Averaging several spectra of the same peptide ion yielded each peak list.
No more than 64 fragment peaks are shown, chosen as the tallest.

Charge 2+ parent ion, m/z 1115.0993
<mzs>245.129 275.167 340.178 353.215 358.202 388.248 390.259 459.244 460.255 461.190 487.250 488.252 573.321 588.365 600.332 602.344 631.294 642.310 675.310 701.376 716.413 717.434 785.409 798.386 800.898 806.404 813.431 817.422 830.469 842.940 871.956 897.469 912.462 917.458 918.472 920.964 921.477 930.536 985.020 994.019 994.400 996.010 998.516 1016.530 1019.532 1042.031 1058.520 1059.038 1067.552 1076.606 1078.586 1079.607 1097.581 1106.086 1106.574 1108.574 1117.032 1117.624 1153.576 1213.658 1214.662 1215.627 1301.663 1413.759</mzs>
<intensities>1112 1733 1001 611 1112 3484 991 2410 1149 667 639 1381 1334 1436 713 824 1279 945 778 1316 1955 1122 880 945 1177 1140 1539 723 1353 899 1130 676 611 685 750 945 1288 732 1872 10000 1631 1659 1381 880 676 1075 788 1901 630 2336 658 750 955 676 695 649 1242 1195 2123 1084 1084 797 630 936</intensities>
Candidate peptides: {"LEPFITDTVHFVNQSILQK": "confident"}
Modified residues: none
Molecular formula: C103H161N25O30
Calculated mass: 2228.1841 Da
Explained intensity: 62%
Bonds covered: 16 of 18
Residues whose order the peaks leave open: F11-V12, S15-I16
Peak identities: 245.129 PF internal, 275.167 y2, 340.178 b3, 358.202 PFI internal, 388.248 y3, 487.250 b4, 588.365 y5, 600.332 b5, 701.376 b6, 716.413 y6, 798.386 b7-H2O, 806.404 y14-H2O^2, 813.431 y7-NH3, 830.469 y7, 871.956 y15^2, 912.462 b16-H2O^2, 917.458 b8, 918.472 b8+i, 921.477 b16^2, 985.020 y17-H2O^2, 994.019 y17^2, 998.516 b9-H2O, 1016.530 b9, 1042.031 b18^2, 1058.520 y18^2, 1059.038 y18^2+i, 1076.606 y9, 1106.086 parent-H2O^2, 1106.574 parent-NH3^2, 1153.576 b10, 1213.658 y10, 1214.662 y10+i, 1413.759 y12

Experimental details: Taxon: Zea mays. Fragmentation = CID.